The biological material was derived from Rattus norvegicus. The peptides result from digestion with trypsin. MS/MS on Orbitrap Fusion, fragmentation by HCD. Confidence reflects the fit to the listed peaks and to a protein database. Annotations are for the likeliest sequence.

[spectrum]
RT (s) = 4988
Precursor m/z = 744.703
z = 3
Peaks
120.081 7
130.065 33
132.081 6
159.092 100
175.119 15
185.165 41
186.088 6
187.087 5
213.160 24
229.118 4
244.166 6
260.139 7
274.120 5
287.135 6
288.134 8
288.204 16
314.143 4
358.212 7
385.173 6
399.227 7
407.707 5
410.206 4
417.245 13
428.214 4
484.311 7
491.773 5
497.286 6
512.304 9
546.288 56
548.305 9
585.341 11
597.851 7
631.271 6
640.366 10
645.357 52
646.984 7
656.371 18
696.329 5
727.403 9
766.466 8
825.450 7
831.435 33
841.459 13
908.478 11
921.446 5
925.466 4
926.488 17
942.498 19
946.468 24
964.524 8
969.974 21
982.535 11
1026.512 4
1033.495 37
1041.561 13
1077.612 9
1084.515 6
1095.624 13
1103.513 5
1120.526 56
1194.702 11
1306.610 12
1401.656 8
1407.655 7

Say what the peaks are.
y1 +R 175.119, y2 +L 288.204, y3 +E 417.245, y4 +E 546.288, y5 +V 645.357, y6 +W 831.435, y7 +D 946.468, y8 +S 1033.495, y9 +S 1120.526, y10 +W 1306.610, y11 +T 1407.655, b2 +LV 213.160, b4 +EG 399.227, b5 +L 512.304, b6 +Q 640.366, b8 +GQ 825.450, b9 +T 926.488, b13 1401.656, y6-NH3 2+ 407.707, b9-H2O 908.478, a2 185.165, a5 484.311, internal QG 186.088, internal VE 229.118, internal TW-CO 260.139, internal WS 274.120, internal GQT 287.135, internal TW 288.134, internal QGQ 314.143, internal EGLQ 428.214, imm(W) 159.092

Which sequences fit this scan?
LVEGLQGQTWSSDWVEELR (99%)

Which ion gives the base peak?
The m/z 159.092 peak is imm(W), meaning the immonium ion of tryptophan.

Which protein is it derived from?
2-hydroxyacyl-CoA lyase 2 (Ilvbl, A6K931), residues 445 to 463.